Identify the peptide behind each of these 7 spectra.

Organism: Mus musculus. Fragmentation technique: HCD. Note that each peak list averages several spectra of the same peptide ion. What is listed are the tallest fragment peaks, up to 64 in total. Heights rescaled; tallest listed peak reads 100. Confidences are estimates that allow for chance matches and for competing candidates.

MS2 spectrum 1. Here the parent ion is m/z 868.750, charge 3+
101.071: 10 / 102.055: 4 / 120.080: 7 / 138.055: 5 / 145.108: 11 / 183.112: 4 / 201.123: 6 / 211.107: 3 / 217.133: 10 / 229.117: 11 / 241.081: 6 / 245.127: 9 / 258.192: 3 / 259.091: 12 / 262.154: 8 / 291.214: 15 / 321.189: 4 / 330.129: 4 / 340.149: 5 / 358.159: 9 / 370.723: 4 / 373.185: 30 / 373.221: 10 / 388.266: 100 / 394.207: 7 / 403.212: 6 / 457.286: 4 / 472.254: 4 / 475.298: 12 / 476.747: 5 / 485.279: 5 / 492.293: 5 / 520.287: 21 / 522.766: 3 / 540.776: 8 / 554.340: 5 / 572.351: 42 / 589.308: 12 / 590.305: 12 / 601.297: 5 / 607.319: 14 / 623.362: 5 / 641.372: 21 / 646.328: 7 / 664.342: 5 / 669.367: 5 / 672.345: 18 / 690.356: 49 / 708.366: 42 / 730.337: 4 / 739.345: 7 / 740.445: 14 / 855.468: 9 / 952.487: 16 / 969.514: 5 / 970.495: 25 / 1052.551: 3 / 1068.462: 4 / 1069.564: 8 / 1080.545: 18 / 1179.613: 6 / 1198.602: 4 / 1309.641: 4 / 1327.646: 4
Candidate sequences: {"(+144.10)-IDFSTPFQVEEVDDVS(+79.97)PSPK(+144.10)": "confident, 99%"}
PTMs: an iTRAQ 4-plex tag on the N-terminus, phosphorylation on S16 and an iTRAQ 4-plex tag on K20
Cleavages seen: 14 of 19
Order not shown by the fragments: P6-F7, E10-V12, D13-V15
Ions assigned: imm Q (101.071), imm E (102.055), imm F (120.080), tag ion (145.108), int(VE-CO) (201.123), int(VE-H2O) (211.107), int(PF-CO) (217.133), int(VE) (229.117), int(EE-H2O) (241.081), int(PF) (245.127), b1+ (258.192), int(EE) (259.091), y1+ (291.214), y5-H3PO4++ (321.189), int(VDD) (330.129), int(VEE-H2O) (340.149), int(VEE) (358.159), y6-H3PO4++ (370.723), int(PFQ) (373.185), b2+ (373.221), y2+ (388.266), y3-H2O+ (457.286), int(PFQV) (472.254), y3+ (475.298), a3+ (492.293), b3+ (520.287), y4-H2O+ (554.340), y4+ (572.351), b4-H2O+ (589.308), int(PFQVE) (601.297), b4+ (607.319), y5-H3PO4+ (641.372), b5-H2O+ (690.356), b5+ (708.366), int(PFQVEE) (730.337), y5+ (739.345), y6-H3PO4+ (740.445), y7-H3PO4+ (855.468), b7+ (952.487), y8-H3PO4+ (970.495), a8+ (1052.551), y8+ (1068.462), y9-H3PO4+ (1069.564), b8+ (1080.545), b9+ (1179.613), y10-H3PO4+ (1198.602), y11-H3PO4+ (1327.646)

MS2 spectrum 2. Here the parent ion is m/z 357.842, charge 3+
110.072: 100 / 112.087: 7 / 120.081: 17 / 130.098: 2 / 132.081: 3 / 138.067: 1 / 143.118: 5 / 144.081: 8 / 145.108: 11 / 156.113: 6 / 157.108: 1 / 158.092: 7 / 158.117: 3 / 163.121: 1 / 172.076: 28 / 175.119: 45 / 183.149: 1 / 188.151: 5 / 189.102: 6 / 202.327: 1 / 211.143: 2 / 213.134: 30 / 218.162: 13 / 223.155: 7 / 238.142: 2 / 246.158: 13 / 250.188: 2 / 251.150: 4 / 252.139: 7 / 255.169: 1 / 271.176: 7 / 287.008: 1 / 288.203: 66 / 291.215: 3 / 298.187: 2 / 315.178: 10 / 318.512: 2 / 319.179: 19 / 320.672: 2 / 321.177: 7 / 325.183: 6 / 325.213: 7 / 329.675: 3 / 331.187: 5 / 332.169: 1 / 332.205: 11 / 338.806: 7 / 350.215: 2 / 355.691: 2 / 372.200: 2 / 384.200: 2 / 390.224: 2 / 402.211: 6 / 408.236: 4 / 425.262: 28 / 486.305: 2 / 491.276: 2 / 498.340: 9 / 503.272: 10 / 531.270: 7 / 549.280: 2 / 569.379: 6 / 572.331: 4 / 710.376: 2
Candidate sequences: {"(+144.10)-TSS(+79.97)FHIR": "probable, 90%", "(+144.10)-TS(+79.97)SFHIR": "unlikely, 5%"}
The fragments leave the site open.
PTMs: an iTRAQ 4-plex tag on the N-terminus and phosphorylation on S3
Cleavages seen: 5 of 6
Order not shown by the fragments: S2-S3
Ions assigned (best match): imm H (110.072), imm R-NH3 (112.087), imm F (120.081), tag ion (145.108), y1-H2O+ (157.108), y1-NH3+ (158.092), y1+ (175.119), y3++ (213.134), a1+ (218.162), int(HI-CO) (223.155), b1+ (246.158), int(HI) (251.150), y2-NH3+ (271.176), y2+ (288.203), b2-H2O+ (315.178), y5-H3PO4++ (321.177), parent-H3PO4+++ (325.183), b3-H3PO4+ (402.211), y3-NH3+ (408.236), y3+ (425.262), b4-H3PO4+ (549.280), y4+ (572.331)

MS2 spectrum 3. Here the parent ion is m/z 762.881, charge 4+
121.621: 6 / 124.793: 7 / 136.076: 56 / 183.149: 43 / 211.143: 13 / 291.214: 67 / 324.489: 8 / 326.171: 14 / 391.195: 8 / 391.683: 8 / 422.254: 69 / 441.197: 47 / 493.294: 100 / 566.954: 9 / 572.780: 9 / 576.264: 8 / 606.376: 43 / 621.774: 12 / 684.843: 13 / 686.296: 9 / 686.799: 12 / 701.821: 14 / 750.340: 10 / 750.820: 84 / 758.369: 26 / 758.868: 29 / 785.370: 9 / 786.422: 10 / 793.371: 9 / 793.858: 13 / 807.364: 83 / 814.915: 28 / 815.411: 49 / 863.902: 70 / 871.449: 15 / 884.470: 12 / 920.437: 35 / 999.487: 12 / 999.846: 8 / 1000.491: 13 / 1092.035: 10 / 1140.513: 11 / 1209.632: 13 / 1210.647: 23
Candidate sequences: {"(+144.10)-RRSLGDMS(+79.97)DEELLLPIDDYLAMK(+144.10)": "probable, 85%", "(+144.10)-RRS(+79.97)LGDMSDEELLLPIDDYLAMK(+144.10)": "unlikely, 15%"}
The fragments leave the site open.
PTMs: an iTRAQ 4-plex tag on the N-terminus, phosphorylation on S8 and an iTRAQ 4-plex tag on K23
Cleavages seen: 13 of 22
Order not shown by the fragments: R1-D9, P15-I16
Ions assigned (best match): imm Y (136.076), int(LP-CO) (183.149), int(LP) (211.143), y1+ (291.214), int(PID) (326.171), y2+ (422.254), int(PIDD) (441.197), y3+ (493.294), b9-H3PO4++ (572.780), b13+++ (576.264), y4+ (606.376), b9++ (621.774), b10++ (686.296), b10++ M+1 (686.799), b11-H3PO4++ (701.821), b11++ (750.820), parent-H2O++++ (758.369), b12++ (807.364), b13-H3PO4++ (814.915), b13-H3PO4++ M+1 (815.411), b13++ (863.902), b14-H3PO4++ (871.449), y6+ (884.470), b14++ (920.437), y7+ (999.487), y7+ M+1 (1000.491), b18++ (1140.513), y9+ (1209.632)

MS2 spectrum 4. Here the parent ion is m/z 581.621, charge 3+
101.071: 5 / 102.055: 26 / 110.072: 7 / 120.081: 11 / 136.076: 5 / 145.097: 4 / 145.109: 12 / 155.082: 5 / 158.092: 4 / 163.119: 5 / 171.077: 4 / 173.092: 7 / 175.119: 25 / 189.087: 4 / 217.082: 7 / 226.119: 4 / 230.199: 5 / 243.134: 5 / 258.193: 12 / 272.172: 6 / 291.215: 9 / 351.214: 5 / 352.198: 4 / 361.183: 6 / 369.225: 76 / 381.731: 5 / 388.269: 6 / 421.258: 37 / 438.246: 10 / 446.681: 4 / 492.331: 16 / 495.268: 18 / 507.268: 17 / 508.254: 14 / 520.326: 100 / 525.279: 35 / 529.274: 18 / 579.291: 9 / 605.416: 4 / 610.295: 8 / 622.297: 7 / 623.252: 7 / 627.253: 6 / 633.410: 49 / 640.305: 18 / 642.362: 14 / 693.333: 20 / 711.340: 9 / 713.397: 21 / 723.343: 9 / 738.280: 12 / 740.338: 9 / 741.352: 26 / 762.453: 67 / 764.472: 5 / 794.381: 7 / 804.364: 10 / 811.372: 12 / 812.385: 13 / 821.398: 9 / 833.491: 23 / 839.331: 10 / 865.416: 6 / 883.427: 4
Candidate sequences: {"(+144.10)-LYVLEAATDSS(+79.97)PPR": "probable, 95%"}
PTMs: an iTRAQ 4-plex tag on the N-terminus and phosphorylation on S11
Cleavages seen: 12 of 13
Order not shown by the fragments: S10-S11
Ions assigned: imm E (102.055), imm Y (136.076), int(AT-CO) (145.097), tag ion (145.109), int(AT-H2O) (155.082), y1-NH3+ (158.092), int(AT) (173.092), y1+ (175.119), int(TD-CO) (189.087), int(TD) (217.082), a1+ (230.199), int(LE) (243.134), b1+ (258.193), y2+ (272.172), y3-H2O+ (351.214), y3-NH3+ (352.198), y3+ (369.225), b2+ (421.258), y4-H3PO4+ (438.246), y8-H2O++ (446.681), a3+ (492.331), b3+ (520.326), y5-H3PO4+ (525.279), a4+ (605.416), y5+ (623.252), b4+ (633.410), y6-H3PO4+ (640.305), y6+ (738.280), y7-H3PO4+ (741.352), b5+ (762.453), y8-H3PO4+ (812.385), b6+ (833.491), y7+ (839.331), y9-H3PO4+ (883.427)

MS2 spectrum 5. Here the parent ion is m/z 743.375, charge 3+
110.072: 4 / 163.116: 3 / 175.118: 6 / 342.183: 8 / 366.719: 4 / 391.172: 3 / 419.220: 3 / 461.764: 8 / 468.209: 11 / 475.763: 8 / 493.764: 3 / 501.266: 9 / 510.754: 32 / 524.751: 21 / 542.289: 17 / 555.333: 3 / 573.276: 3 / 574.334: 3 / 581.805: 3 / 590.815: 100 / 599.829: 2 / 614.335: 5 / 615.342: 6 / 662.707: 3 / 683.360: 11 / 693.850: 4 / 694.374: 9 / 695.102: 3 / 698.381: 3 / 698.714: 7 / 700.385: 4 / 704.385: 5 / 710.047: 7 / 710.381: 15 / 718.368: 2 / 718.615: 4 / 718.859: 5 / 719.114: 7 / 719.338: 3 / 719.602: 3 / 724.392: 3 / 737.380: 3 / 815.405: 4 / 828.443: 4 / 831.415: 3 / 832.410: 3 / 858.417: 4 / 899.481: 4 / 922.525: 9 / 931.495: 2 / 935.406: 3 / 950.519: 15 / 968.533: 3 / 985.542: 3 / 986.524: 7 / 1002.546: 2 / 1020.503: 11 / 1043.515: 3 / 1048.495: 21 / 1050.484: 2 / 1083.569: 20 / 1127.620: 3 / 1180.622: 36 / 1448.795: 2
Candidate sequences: {"(+144.10)-TPRDS(+79.97)PGIPPSAGAHQLFR": "confident, 98%"}
PTMs: an iTRAQ 4-plex tag on the N-terminus and phosphorylation on S5
Cleavages seen: 10 of 18
Order not shown by the fragments: T1-D4, P6-G7, G13-A14, H15-F18
Ions assigned: imm H (110.072), y1+ (175.118), b5-H3PO4++ (342.183), b5++ (391.172), b7-H3PO4++ (419.220), b7++ (468.209), b8-H3PO4++ (475.763), y9++ (493.764), b8++ (524.751), y10++ (542.289), b9++ (573.276), y11-H2O++ (581.805), y11++ (590.815), b4+ (614.335), b5-H3PO4+ (683.360), y5+ (700.385), y14++ (724.392), parent-H2O+++ (737.380), y7+ (828.443), y8+ (899.481), b7+ (935.406), b8-H3PO4+ (950.519), y9+ (986.524), a8+ (1020.503), b8+ (1048.495), y10+ (1083.569), y11+ (1180.622)

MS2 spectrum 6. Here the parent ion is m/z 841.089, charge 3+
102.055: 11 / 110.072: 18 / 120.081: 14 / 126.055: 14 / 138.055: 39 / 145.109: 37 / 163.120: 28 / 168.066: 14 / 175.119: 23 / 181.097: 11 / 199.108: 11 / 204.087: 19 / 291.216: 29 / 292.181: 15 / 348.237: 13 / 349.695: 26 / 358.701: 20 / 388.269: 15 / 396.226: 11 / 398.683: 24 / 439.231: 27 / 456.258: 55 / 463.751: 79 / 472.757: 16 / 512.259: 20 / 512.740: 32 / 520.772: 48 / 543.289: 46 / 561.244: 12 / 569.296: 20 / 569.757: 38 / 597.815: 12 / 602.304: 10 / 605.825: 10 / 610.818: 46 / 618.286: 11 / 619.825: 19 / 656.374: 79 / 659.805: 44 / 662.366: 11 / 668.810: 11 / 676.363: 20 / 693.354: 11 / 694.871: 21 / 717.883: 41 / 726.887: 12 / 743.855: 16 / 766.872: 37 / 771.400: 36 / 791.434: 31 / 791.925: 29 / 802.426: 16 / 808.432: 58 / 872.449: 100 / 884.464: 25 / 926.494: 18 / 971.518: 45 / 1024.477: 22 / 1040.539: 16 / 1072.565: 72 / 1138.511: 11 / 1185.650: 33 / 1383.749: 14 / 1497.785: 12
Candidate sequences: {"(+144.10)-RRGS(+79.97)DIDNPTLTVTDISPPSR": "confident, 99%"}
PTMs: an iTRAQ 4-plex tag on the N-terminus and phosphorylation on S4
Cleavages seen: 13 of 20
Order not shown by the fragments: R1-D5, I6-D7, P18-S20
Ions assigned: tag ion (145.109), y1+ (175.119), int(PT-H2O) (181.097), int(PT) (199.108), b4-H3PO4++ (292.181), b5-H3PO4++ (349.695), b5++ (398.683), y4-NH3+ (439.231), y4+ (456.258), b7-H3PO4++ (463.751), b7++ (512.740), b8-H3PO4++ (520.772), y5+ (543.289), b8-NH3++ (561.244), b9-H3PO4++ (569.296), b8++ (569.757), b9++ (618.286), b10-H3PO4++ (619.825), y6+ (656.374), b10-H2O++ (659.805), b10++ (668.810), b11-H3PO4++ (676.363), b12-H3PO4++ (726.887), b12-H2O++ (766.872), y7+ (771.400), parent-H3PO4+++ (808.432), y8+ (872.449), b15-H3PO4++ (884.464), b7-H3PO4+ (926.494), y9+ (971.518), b7+ (1024.477), b8-H3PO4+ (1040.539), y10+ (1072.565), b8+ (1138.511), y11+ (1185.650), y13+ (1383.749), y14+ (1497.785)

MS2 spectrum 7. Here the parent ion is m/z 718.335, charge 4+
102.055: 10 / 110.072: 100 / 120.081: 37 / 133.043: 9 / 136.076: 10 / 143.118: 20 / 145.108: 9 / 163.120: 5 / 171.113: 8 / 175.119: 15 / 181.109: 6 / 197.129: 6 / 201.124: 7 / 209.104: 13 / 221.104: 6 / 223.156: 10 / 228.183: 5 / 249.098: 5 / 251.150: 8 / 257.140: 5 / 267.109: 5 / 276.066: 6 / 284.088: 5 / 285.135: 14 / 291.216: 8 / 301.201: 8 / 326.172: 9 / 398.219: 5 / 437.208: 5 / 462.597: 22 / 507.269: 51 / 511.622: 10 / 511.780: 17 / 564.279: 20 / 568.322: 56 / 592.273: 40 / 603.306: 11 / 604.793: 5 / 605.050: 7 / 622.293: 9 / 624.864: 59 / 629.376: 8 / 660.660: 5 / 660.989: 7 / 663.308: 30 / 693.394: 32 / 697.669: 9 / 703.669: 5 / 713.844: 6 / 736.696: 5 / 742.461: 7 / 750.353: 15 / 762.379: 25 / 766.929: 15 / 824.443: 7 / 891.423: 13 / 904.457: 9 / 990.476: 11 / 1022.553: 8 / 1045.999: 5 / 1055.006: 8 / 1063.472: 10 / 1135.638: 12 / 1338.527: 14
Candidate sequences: {"(+144.10)-T(+79.97)EHAVEGDC(+57.02)DFHILK(+144.10)QDGQFR": "confident, 99%"}
PTMs: an iTRAQ 4-plex tag on the N-terminus, phosphorylation on T1, carbamidomethylation on C9 and an iTRAQ 4-plex tag on K15
Cleavages seen: 15 of 20
Order not shown by the fragments: T1-E2, H3-A4, G7-D8, G18-F20
Ions assigned: imm E (102.055), imm H (110.072), imm F (120.081), imm C(cam) (133.043), int(AV-CO) (143.118), tag ion (145.108), int(AV) (171.113), y1+ (175.119), int(HA-CO) (181.109), int(HA) (209.104), int(HI-CO) (223.156), int(EH-H2O) (249.098), int(HI) (251.150), int(FH-CO) (257.140), int(EH) (267.109), int(DC(+57.02)) (276.066), int(FH) (285.135), int(FHI) (398.219), int(EHAV) (437.208), y10+++ (462.597), y4+ (507.269), y11+++ (511.622), y7++ (511.780), y8++ (568.322), y13+++ (603.306), y19++++ (604.793), y19++++ M+1 (605.050), y5+ (622.293), y9++ (624.864), int(LK(+144.10)QD) (629.376), y15+++ (660.660), y15+++ M+1 (660.989), y10++ (693.394), y16+++ (703.669), y17+++ (736.696), y6+ (750.353), y11++ (766.929), y12++ (824.443), y13++ (904.457), y15++ (990.476), y7+ (1022.553), y16-H2O++ (1045.999), y16++ (1055.006), y8+ (1135.638)